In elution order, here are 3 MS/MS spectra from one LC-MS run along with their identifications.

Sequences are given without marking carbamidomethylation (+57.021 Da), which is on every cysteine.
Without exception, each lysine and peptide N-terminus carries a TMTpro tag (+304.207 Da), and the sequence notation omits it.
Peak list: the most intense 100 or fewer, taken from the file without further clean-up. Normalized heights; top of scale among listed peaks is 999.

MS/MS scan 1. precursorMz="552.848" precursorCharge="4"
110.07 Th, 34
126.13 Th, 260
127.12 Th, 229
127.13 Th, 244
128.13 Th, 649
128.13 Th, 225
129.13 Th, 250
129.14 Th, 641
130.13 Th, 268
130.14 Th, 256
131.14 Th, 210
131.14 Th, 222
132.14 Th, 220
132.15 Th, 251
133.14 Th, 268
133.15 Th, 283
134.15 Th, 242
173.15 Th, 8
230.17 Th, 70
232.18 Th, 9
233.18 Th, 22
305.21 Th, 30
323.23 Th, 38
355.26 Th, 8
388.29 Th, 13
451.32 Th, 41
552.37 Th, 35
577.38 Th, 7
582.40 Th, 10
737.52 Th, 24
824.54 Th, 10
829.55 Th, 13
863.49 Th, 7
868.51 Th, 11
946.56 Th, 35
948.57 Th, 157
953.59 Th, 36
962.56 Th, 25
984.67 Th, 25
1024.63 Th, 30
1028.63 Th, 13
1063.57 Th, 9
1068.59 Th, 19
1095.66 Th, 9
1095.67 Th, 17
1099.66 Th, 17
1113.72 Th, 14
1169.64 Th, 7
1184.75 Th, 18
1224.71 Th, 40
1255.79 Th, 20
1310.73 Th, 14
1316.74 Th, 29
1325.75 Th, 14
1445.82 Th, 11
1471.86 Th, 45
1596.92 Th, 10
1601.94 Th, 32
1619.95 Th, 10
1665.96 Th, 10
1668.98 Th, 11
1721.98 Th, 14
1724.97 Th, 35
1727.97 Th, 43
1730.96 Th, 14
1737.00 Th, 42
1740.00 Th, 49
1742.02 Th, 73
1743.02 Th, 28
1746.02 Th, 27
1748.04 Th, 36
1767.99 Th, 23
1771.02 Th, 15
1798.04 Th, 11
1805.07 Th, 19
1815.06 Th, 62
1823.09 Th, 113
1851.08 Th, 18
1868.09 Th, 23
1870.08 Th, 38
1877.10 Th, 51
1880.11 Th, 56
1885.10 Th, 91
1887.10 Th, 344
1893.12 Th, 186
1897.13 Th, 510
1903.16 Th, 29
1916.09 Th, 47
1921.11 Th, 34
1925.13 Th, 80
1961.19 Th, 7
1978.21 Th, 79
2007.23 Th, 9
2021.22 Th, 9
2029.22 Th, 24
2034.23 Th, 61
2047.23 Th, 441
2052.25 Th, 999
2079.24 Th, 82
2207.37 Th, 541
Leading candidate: KSEAAETKK (0.90)
Mods: only the fixed ones
Labelled peaks: 126.13: tag reporter, 127.12: tag reporter, 127.13: tag reporter, 128.13: tag reporter, 128.13: tag reporter, 129.13: tag reporter, 129.14: tag reporter, 130.13: tag reporter, 130.14: tag reporter, 131.14: tag reporter, 131.14: tag reporter, 132.14: tag reporter, 132.15: tag reporter, 133.14: tag reporter, 133.15: tag reporter, 134.15: tag reporter, 305.21: tag ion, 451.32: y1, 737.52: b1, 953.59: b3, 984.67: y3, 1024.63: b4, 1095.67: b5, 1113.72: y4, 1184.75: y5, 1224.71: b6, 1255.79: y6, 1325.75: b7, 1471.86: y8

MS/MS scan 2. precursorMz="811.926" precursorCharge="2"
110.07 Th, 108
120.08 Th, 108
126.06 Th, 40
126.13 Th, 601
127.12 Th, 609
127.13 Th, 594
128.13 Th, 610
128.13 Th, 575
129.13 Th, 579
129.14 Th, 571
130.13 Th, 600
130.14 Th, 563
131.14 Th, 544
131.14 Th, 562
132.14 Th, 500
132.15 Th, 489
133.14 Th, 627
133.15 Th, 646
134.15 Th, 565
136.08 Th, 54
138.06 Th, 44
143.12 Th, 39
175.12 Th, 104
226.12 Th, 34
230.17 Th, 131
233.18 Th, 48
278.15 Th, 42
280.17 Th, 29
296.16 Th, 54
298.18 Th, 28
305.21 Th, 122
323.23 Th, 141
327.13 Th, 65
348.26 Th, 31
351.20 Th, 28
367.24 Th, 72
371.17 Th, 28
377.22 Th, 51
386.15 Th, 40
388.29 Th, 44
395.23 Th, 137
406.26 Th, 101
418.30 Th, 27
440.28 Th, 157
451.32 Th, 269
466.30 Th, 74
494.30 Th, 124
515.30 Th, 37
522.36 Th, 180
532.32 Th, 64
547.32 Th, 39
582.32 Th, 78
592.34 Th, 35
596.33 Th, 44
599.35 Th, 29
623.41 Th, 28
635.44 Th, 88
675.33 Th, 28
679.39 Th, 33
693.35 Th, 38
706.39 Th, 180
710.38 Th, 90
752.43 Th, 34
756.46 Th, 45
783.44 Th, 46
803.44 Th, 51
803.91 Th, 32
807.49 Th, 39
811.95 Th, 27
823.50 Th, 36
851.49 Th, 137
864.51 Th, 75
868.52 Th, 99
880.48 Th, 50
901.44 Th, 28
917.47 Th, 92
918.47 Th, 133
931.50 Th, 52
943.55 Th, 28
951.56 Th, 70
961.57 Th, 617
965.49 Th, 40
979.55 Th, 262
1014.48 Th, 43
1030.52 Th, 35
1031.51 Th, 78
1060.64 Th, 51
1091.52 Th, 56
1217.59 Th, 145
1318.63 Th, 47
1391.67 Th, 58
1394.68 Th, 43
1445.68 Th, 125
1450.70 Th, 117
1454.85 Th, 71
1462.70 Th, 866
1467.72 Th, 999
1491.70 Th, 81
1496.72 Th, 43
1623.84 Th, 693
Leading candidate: TWNPQCPIFR (0.90)
Mods: only the fixed ones
Labelled peaks: 120.08: immonium F, 126.13: tag reporter, 127.12: tag reporter, 127.13: tag reporter, 128.13: tag reporter, 128.13: tag reporter, 129.13: tag reporter, 129.14: tag reporter, 130.13: tag reporter, 130.14: tag reporter, 131.14: tag reporter, 131.14: tag reporter, 132.14: tag reporter, 132.15: tag reporter, 133.14: tag reporter, 133.15: tag reporter, 134.15: tag reporter, 175.12: y1, 305.21: tag ion, 406.26: b1, 515.30: y4-17, 532.32: y4, 592.34: b2, 675.33: y5-17, 706.39: b3, 803.44: b4, 917.47: y7, 931.50: b5, 1014.48: y8-17, 1031.51: y8, 1091.52: b6, 1217.59: y9

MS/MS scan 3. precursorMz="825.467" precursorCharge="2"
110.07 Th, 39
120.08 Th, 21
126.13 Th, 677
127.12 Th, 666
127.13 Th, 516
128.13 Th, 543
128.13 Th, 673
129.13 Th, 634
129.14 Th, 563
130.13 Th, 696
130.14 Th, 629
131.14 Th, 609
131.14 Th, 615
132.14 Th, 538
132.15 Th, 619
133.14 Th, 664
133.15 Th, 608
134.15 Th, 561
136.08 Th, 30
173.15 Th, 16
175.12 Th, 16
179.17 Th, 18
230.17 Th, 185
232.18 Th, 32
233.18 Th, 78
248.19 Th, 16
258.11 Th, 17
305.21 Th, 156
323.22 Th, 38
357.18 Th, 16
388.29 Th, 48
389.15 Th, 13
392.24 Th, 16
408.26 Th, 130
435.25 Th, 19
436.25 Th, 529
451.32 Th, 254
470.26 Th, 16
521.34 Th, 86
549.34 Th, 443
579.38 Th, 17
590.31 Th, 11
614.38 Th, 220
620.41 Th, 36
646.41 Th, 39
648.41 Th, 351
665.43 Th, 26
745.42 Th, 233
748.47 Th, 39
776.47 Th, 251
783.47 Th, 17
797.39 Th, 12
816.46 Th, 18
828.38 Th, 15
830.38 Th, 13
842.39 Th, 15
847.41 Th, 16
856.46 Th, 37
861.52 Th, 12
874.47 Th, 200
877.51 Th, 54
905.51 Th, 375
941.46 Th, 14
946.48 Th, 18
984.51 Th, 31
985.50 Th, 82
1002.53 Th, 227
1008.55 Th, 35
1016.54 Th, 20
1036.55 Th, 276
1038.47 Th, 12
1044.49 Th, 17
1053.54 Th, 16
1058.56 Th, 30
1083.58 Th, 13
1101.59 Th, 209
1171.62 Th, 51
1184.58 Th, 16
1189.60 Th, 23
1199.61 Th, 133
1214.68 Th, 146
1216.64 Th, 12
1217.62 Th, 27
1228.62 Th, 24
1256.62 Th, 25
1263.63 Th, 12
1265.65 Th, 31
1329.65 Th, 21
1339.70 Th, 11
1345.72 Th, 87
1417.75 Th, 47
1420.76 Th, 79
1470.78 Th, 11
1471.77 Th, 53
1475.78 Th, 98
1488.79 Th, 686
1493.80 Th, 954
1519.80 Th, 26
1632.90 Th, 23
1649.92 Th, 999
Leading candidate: MIVQEMYK (0.99)
Mods: only the fixed ones
Labelled peaks: 126.13: tag reporter, 127.12: tag reporter, 127.13: tag reporter, 128.13: tag reporter, 128.13: tag reporter, 129.13: tag reporter, 129.14: tag reporter, 130.13: tag reporter, 130.14: tag reporter, 131.14: tag reporter, 131.14: tag reporter, 132.14: tag reporter, 132.15: tag reporter, 133.14: tag reporter, 133.15: tag reporter, 134.15: tag reporter, 136.08: immonium Y, 258.11: int(QE), 305.21: tag ion, 357.18: int(VQE), 389.15: int(QEM), 408.26: a1, 436.25: b1, 451.32: y1, 470.26: int(IVQE), 521.34: a2, 549.34: b2, 614.38: y2, 620.41: a3, 648.41: b3, 745.42: y3, 748.47: a4, 776.47: b4, 816.46: prec-18^2, 856.46: y4-18, 874.47: y4, 877.51: a5, 905.51: b5, 984.51: y5-18, 985.50: y5-17, 1002.53: y5, 1008.55: a6, 1036.55: b6, 1083.58: y6-18, 1101.59: y6, 1171.62: a7, 1199.61: b7, 1214.68: y7, 1649.92: prec

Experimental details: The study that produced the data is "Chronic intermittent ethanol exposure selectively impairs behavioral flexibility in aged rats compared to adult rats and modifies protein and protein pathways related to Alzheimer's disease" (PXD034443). Sample from Rattus norvegicus. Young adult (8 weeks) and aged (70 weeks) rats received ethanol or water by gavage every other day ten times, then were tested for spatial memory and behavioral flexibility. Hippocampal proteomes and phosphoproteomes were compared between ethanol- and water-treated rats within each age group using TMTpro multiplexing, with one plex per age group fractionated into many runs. Experimental condition: material: hippocampus; time: young adult (8 weeks old at start); tmt mix: ethanol gavage and water gavage rats; fraction: 11. Protein cleavage by trypsin. Acquisition instrument: Q Exactive HF.